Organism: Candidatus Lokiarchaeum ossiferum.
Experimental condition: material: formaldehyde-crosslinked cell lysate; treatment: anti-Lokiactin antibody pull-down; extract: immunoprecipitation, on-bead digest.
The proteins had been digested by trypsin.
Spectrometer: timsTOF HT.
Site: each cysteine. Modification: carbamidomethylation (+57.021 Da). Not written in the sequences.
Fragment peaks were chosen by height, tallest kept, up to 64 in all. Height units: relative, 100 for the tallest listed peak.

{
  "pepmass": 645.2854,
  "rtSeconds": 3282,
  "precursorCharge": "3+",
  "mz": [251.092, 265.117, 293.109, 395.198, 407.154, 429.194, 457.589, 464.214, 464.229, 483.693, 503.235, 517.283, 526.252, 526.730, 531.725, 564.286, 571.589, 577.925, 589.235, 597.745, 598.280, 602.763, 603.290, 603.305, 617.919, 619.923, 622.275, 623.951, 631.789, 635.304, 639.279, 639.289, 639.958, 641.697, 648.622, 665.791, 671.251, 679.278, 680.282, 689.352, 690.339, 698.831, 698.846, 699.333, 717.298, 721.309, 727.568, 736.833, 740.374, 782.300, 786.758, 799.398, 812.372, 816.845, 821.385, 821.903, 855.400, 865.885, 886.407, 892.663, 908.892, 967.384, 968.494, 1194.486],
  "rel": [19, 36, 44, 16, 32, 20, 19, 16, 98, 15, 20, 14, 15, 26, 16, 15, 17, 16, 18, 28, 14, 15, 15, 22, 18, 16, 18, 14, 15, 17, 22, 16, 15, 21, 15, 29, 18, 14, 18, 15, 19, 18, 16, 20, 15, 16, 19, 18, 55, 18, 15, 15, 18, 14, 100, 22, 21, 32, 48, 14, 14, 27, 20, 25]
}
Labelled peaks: 464.229 is y4 | 740.374 is y6 | 855.400 is y7 | 968.494 is y8 | 698.831 is y11^2 | 821.385 is y13^2 | 293.109 is b2 | 407.154 is b3 | 483.693 is b7^2 | 1194.486 is b9 | 597.745 is b9^2 | 679.278 is b10^2 | 812.372 is y13-H2O^2 | 531.725 is b8-NH3^2 | 589.235 is b9-NH3^2 | 265.117 is a2 | 639.289 is parent-H2O^3 | 699.333 is y11^2 iso1
Putative peptide: YENMQHYLDYLTGMR, firm
Mods: none | Elemental formula: C85H124N22O26S2 | Calculated mass: 1932.8499 Da | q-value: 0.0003 | Source protein: Metallo-beta-lactamase domain-containing protein (NEF87_003180, A0ABY6HTY6) | Protein positions: 220-234 | Species: Candidatus Lokiarchaeum | Order taken from the database: Y1-E2, Q5-Y7, T12-R15